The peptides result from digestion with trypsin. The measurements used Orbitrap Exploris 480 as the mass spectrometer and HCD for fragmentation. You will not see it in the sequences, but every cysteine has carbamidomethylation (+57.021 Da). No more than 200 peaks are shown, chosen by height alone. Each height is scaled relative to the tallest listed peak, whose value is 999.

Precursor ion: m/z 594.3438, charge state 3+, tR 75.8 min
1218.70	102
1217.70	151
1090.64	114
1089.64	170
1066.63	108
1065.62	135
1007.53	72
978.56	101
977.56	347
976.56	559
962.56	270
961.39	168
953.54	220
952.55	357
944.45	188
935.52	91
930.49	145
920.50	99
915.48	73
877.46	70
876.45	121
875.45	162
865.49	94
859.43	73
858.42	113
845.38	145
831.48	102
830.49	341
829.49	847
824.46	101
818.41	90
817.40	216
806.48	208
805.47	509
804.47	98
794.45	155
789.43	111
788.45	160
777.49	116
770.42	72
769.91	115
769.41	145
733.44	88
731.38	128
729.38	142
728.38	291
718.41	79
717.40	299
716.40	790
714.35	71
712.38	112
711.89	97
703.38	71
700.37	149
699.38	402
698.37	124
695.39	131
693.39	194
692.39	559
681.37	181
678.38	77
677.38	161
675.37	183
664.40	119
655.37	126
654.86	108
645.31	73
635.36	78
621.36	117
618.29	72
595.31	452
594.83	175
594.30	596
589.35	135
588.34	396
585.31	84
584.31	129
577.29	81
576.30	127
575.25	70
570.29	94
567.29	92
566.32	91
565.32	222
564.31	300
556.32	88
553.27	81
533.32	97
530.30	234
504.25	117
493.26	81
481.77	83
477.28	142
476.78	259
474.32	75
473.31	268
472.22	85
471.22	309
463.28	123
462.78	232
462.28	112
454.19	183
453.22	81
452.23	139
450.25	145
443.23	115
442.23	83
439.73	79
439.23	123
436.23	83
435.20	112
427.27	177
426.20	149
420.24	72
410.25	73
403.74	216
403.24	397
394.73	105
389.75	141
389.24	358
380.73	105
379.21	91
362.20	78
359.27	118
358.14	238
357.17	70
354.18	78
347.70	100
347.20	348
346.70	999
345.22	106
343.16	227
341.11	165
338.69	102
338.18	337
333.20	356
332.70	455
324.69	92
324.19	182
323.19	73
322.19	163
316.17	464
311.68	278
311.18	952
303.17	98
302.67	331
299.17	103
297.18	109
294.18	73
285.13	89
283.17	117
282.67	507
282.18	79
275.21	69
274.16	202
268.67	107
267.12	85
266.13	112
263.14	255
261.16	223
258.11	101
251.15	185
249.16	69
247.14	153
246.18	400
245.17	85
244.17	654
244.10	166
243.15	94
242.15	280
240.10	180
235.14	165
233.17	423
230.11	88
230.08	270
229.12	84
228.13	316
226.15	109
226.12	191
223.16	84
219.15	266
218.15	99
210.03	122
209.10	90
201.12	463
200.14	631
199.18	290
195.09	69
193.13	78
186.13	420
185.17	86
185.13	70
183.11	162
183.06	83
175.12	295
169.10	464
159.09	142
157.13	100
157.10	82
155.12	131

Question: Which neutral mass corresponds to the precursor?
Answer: Evaluating 3 × (m/z − 1.00728) gives 1780.010 Da.

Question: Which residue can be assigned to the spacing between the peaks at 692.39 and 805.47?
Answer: The spacing of 113.08 matches leucine or isoleucine (L/I), whose residue mass is 113.08.

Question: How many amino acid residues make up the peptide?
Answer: It has 16 residues.

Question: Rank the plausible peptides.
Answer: KNIAHGALFLQDNLVK
Posterior probability: 0.99

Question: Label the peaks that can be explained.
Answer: 246.18 y2 | 359.27 y3 | 473.31 y4 | 588.34 y5 | 716.40 y6 | 829.49 y7 | 976.56 y8 | 1089.64 y9 | 1217.70 y11 | 243.15 b2 | 427.27 b4 | 282.67 b5++ | 621.36 b6 | 311.18 b6++ | 692.39 b7 | 346.70 b7++ | 805.47 b8 | 403.24 b8++ | 952.55 b9 | 476.78 b9++ | 1065.62 b10 | 533.32 b10++ | 654.86 b12++ | 711.89 b13++ | 699.38 y6-NH3 | 226.12 b2-NH3 | 410.25 b4-NH3 | 274.16 b5-NH3++ | 302.67 b6-NH3++ | 675.37 b7-NH3 | 338.18 b7-NH3++ | 788.45 b8-NH3 | 394.73 b8-NH3++ | 935.52 b9-NH3 | 703.38 b13-NH3++ | 157.13 IA-CO internal | 185.13 IA internal | 195.09 HG internal | 200.14 NI-CO internal | 228.13 NI internal | 230.08 DN internal | 233.17 LF-CO internal | 242.15 LQ internal | 244.10 QD internal | 261.16 LF internal | 266.13 AHG internal | 299.17 NIA internal | 343.16 DNL internal | 358.14 QDN internal | 379.21 IAHG internal | 442.23 DNLV internal | 471.22 LQDN internal | 504.25 FLQD internal | 283.17 b5++ M+1 | 303.17 b6-NH3++ M+1 | 311.68 b6++ M+1 | 338.69 b7-NH3++ M+1 | 347.20 b7++ M+1 | 347.70 b7++ M+2 | 403.74 b8++ M+1 | 472.22 LQDN internal M+1 | 474.32 y4 M+1 | 477.28 b9++ M+1 | 589.35 y5 M+1 | 693.39 b7 M+1 | 700.37 y6-NH3 M+1 | 712.38 b13++ M+1 | 717.40 y6 M+1 | 806.48 b8 M+1 | 830.49 y7 M+1 | 831.48 y7 M+2 | 953.54 b9 M+1 | 977.56 y8 M+1 | 978.56 y8 M+2 | 1066.63 b10 M+1 | 1090.64 y9 M+1 | 1218.70 y11 M+1

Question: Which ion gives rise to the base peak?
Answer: mz=346.70; ion=b7++; description=the first 7 residues (KNIAHGA), charge 2+

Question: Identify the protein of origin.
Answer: Apolipophorins (A0A8R2AHC4), residues 2360 to 2375; the same sequence is also encoded elsewhere (other genes: 2).

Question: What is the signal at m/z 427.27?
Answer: m/z 427.27, ion b4, the first 4 residues (KNIA), charge 1+.